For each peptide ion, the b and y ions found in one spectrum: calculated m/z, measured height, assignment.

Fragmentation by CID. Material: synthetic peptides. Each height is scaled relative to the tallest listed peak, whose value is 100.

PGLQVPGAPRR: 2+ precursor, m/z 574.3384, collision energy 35
155.081 : 0.09 b2;
175.119 : 10.94 y1;
268.166 : 10.55 b3;
278.669 : 0.20 y5^2+;
327.196 : 4.68 y6^2+;
331.220 : 0.15 y2;
376.730 : 2.43 y7^2+;
396.224 : 48.93 b4;
428.273 : 9.36 y3;
440.759 : 6.79 y8^2+;
487.283 : 2.15 b10^2+;
495.293 : 48.63 b5;
497.301 : 27.59 y9^2+;
499.310 : 5.32 y4;
525.812 : 8.45 y10^2+;
556.331 : 18.19 y5;
592.345 : 2.15 b6;
649.367 : 1.72 b7;
653.384 : 100.00 y6;
720.404 : 6.00 b8;
752.453 : 13.29 y7;
817.457 : 0.66 b9;
880.511 : 2.45 y8;
973.558 : 29.64 b10;
993.595 : 2.77 y9;
1050.617 : 0.64 y10

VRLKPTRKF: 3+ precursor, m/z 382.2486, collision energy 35
166.086 : 13.00 y1;
185.134 : 0.65 b3^2+;
249.182 : 21.81 b4^2+;
256.177 : 32.72 b2;
276.169 : 1.33 y4^2+;
294.181 : 3.44 y2;
297.708 : 20.14 b5^2+;
324.695 : 92.30 y5^2+;
348.232 : 1.58 b6^2+;
369.261 : 19.52 b3;
388.742 : 0.86 y6^2+;
426.282 : 22.97 b7^2+;
445.285 : 3.61 y7^2+;
450.282 : 6.42 y3;
490.330 : 64.57 b8^2+;
497.356 : 100.00 b4;
523.335 : 2.14 y8^2+;
551.330 : 21.38 y4;
594.409 : 0.66 b5;
648.383 : 53.60 y5;
695.456 : 0.21 b6;
776.478 : 0.15 y6;
851.557 : 0.05 b7;
889.562 : 0.08 y7

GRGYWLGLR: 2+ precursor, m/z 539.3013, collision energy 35
175.119 : 26.29 y1;
214.130 : 13.22 b2;
271.151 : 5.89 b3;
288.203 : 4.26 y2;
345.224 : 30.30 y3;
367.193 : 1.96 b6^2+;
395.703 : 3.68 b7^2+;
404.229 : 1.17 y6^2+;
434.215 : 6.87 b4;
452.245 : 8.38 b8^2+;
458.309 : 31.81 y4;
510.791 : 13.42 y8^2+;
620.294 : 15.01 b5;
644.388 : 46.07 y5;
733.378 : 43.99 b6;
790.399 : 43.85 b7;
807.451 : 21.91 y6;
864.473 : 100.00 y7;
903.484 : 60.69 b8

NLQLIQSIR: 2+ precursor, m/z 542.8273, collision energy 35
175.119 : 8.22 y1;
228.134 : 20.62 b2;
252.150 : 0.35 y4^2+;
288.203 : 15.69 y2;
308.692 : 0.27 y5^2+;
356.193 : 38.65 b3;
365.235 : 0.42 y6^2+;
375.235 : 47.56 y3;
429.264 : 35.94 y7^2+;
469.277 : 44.92 b4;
485.806 : 22.90 y8^2+;
503.294 : 66.89 y4;
582.361 : 37.67 b5;
616.378 : 66.36 y5;
710.420 : 23.10 b6;
729.462 : 79.54 y6;
797.452 : 11.21 b7;
857.520 : 100.00 y7;
910.536 : 8.03 b8;
970.604 : 0.40 y8

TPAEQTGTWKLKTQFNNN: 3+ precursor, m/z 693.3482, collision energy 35
199.108 : 2.93 b2;
247.104 : 2.19 y2;
270.145 : 6.82 b3;
361.147 : 3.25 y3;
399.187 : 7.88 b4;
433.212 : 0.55 y7^2+;
489.754 : 1.42 y8^2+;
508.215 : 5.72 y4;
527.246 : 7.50 b5;
550.772 : 2.57 b10^2+;
553.801 : 3.47 y9^2+;
607.314 : 13.54 b11^2+;
628.294 : 9.57 b6;
646.841 : 6.14 y10^2+;
671.362 : 17.87 b12^2+;
685.315 : 2.69 b7;
697.365 : 0.99 y11^2+;
721.886 : 7.81 b13^2+;
725.875 : 4.58 y12^2+;
737.321 : 7.07 y6;
776.399 : 21.17 y13^2+;
785.915 : 15.16 b14^2+;
786.363 : 29.76 b8;
840.429 : 27.25 y14^2+;
859.449 : 31.25 b15^2+;
865.416 : 14.43 y7;
904.950 : 42.82 y15^2+;
916.471 : 44.78 b16^2+;
940.469 : 100.00 y16^2+;
972.442 : 10.99 b9;
973.492 : 40.84 b17^2+;
978.500 : 13.12 y8;
988.995 : 16.74 y17^2+;
1100.537 : 4.50 b10;
1106.595 : 1.62 y9;
1213.621 : 3.44 b11;
1292.675 : 0.51 y10;
1341.716 : 0.46 b12;
1393.722 : 0.16 y11;
1442.764 : 0.17 b13;
1450.744 : 0.11 y12;
1679.850 : 0.08 y14

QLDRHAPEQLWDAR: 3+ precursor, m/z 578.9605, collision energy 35
175.119 : 2.94 y1;
181.095 : 0.19 y3^2+;
242.150 : 0.84 b2;
246.156 : 87.79 y2;
257.143 : 0.18 b4^2+;
274.135 : 0.49 y4^2+;
325.672 : 2.48 b5^2+;
330.677 : 1.22 y5^2+;
357.177 : 1.13 b3;
361.183 : 9.64 y3;
361.191 : 9.64 b6^2+;
394.706 : 0.26 y6^2+;
459.227 : 0.79 y7^2+;
474.238 : 4.01 b8^2+;
507.754 : 30.52 y8^2+;
513.278 : 1.34 b4;
538.268 : 6.60 b9^2+;
543.272 : 13.79 y9^2+;
547.262 : 17.85 y4;
594.810 : 4.02 b10^2+;
611.802 : 1.11 y10^2+;
650.337 : 5.56 b5;
660.346 : 10.64 y5;
687.849 : 2.71 b11^2+;
689.852 : 5.74 y11^2+;
721.374 : 21.28 b6;
745.363 : 100.00 b12^2+;
747.366 : 17.32 y12^2+;
780.881 : 0.95 b13^2+;
788.405 : 9.61 y6;
803.908 : 1.57 y13^2+;
818.427 : 0.58 b7;
917.448 : 2.84 y7;
947.469 : 0.92 b8;
1014.500 : 11.21 y8;
1075.528 : 0.34 b9;
1085.537 : 0.53 y9;
1188.612 : 0.03 b10;
1222.596 : 0.09 y10

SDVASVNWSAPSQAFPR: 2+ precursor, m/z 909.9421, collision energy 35
272.172 : 4.99 y2;
302.135 : 0.95 b3;
373.172 : 1.44 b4;
419.240 : 7.98 y3;
437.233 : 0.02 y8^2+;
460.204 : 1.05 b5;
480.749 : 0.17 y9^2+;
490.277 : 4.78 y4;
559.272 : 3.33 b6;
618.336 : 2.42 y5;
630.810 : 0.31 y11^2+;
673.315 : 4.42 b7;
680.344 : 0.57 y12^2+;
705.368 : 2.39 y6;
759.378 : 3.17 y14^2+;
802.421 : 100.00 y7;
859.394 : 12.12 b8;
866.426 : 0.47 y16^2+;
873.458 : 33.06 y8;
946.427 : 5.96 b9;
960.490 : 44.56 y9;
1017.464 : 17.96 b10;
1114.516 : 0.54 b11;
1146.569 : 19.29 y10;
1201.548 : 0.75 b12;
1260.612 : 31.49 y11;
1329.607 : 2.57 b13;
1359.680 : 4.08 y12;
1400.644 : 6.94 b14;
1446.712 : 4.32 y13;
1517.750 : 0.46 y14;
1547.713 : 11.93 b15;
1644.765 : 0.47 b16

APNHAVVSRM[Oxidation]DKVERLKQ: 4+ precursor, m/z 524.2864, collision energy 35
147.076 : 0.50 y1;
169.097 : 2.14 b2;
182.124 : 0.16 y4^3+;
210.603 : 0.49 b4^2+;
225.138 : 0.53 y5^3+;
246.122 : 0.92 b5^2+;
258.161 : 1.75 y6^3+;
272.682 : 2.94 y4^2+;
275.171 : 1.88 y2;
283.140 : 1.24 b3;
295.656 : 0.89 b6^2+;
311.507 : 0.47 b9^3+;
339.201 : 0.21 y8^3+;
345.190 : 1.54 b7^2+;
360.519 : 0.50 b10^3+;
386.737 : 10.68 y6^2+;
388.213 : 1.71 y9^3+;
388.255 : 1.71 y3;
420.199 : 6.89 b4;
440.247 : 3.83 y10^3+;
441.559 : 3.19 b12^3+;
450.785 : 34.91 y7^2+;
466.757 : 25.51 b9^2+;
469.258 : 11.19 y11^3+;
474.582 : 11.14 b13^3+;
502.280 : 100.00 y12^3+;
535.303 : 6.13 y13^3+;
540.274 : 3.50 b10^2+;
544.357 : 3.09 y4;
558.982 : 37.08 y14^3+;
569.630 : 3.00 b15^3+;
581.816 : 1.50 y9^2+;
590.305 : 5.65 b6;
597.788 : 35.40 b11^2+;
604.668 : 98.93 y15^3+;
607.325 : 4.12 b16^3+;
642.683 : 82.96 y16^3+;
650.023 : 45.39 b17^3+;
659.867 : 3.23 y10^2+;
661.835 : 7.71 b12^2+;
673.399 : 11.54 y5;
689.373 : 2.24 b7;
703.383 : 10.88 y11^2+;
711.370 : 2.97 b13^2+;
752.917 : 7.16 y12^2+;
772.468 : 6.01 y6;
775.891 : 3.24 b14^2+;
776.405 : 3.24 b8;
802.451 : 9.28 y13^2+;
837.970 : 10.72 y14^2+;
853.941 : 0.61 b15^2+;
900.562 : 3.25 y7;
906.499 : 1.37 y15^2+;
910.483 : 0.24 b16^2+;
932.506 : 0.44 b9;
963.521 : 0.34 y16^2+;
1015.589 : 0.26 y8;
1079.542 : 0.10 b10;
1162.625 : 0.10 y9;
1194.568 : 0.09 b11

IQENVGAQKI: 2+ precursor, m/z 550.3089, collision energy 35
242.150 : 35.50 b2;
260.197 : 18.92 y2;
308.195 : 0.12 y6^2+;
365.216 : 0.55 y7^2+;
371.193 : 21.51 b3;
388.255 : 9.71 y3;
429.738 : 0.95 y8^2+;
459.293 : 11.72 y4;
484.762 : 15.92 b9^2+;
485.235 : 23.95 b4;
493.767 : 32.81 y9^2+;
516.314 : 83.59 y5;
584.304 : 43.09 b5;
615.382 : 15.41 y6;
641.325 : 3.24 b6;
712.362 : 8.43 b7;
729.425 : 29.76 y7;
840.421 : 31.18 b8;
858.468 : 100.00 y8;
968.516 : 5.11 b9;
986.527 : 6.85 y9

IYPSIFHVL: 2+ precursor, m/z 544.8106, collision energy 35
231.170 : 0.60 y2;
258.152 : 0.01 y4^2+;
277.155 : 27.29 b2;
358.211 : 0.15 y6^2+;
368.229 : 0.71 y3;
374.207 : 0.48 b3;
406.737 : 100.00 y7^2+;
429.729 : 0.30 b7^2+;
461.239 : 0.50 b4;
479.263 : 4.10 b8^2+;
488.269 : 3.27 y8^2+;
515.298 : 4.86 y4;
574.324 : 2.11 b5;
628.382 : 1.27 y5;
715.414 : 1.65 y6;
721.392 : 0.70 b6;
812.466 : 86.82 y7;
858.451 : 0.80 b7;
957.519 : 0.59 b8;
975.530 : 0.43 y8

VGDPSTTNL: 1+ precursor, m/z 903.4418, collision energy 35
272.124 : 0.66 b3;
347.193 : 0.90 y3;
369.177 : 5.28 b4;
448.240 : 3.75 y4;
456.209 : 8.06 b5;
535.272 : 1.44 y5;
557.257 : 25.61 b6;
632.325 : 100.00 y6;
658.304 : 61.38 b7;
747.352 : 16.83 y7;
772.347 : 50.00 b8;
804.373 : 3.12 y8

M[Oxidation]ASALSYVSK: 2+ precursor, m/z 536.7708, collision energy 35
219.080 : 43.68 b2;
234.145 : 12.99 y2;
292.158 : 2.03 y5^2+;
306.112 : 13.34 b3;
333.213 : 11.63 y3;
348.700 : 7.43 y6^2+;
377.149 : 10.17 b4;
384.219 : 1.71 y7^2+;
427.735 : 6.17 y8^2+;
463.253 : 6.96 y9^2+;
490.233 : 26.03 b5;
496.277 : 31.49 y4;
577.265 : 6.27 b6;
583.309 : 62.89 y5;
696.393 : 57.76 y6;
740.328 : 5.38 b7;
767.430 : 58.20 y7;
839.397 : 11.65 b8;
854.462 : 100.00 y8;
925.499 : 13.35 y9;
926.429 : 6.73 b9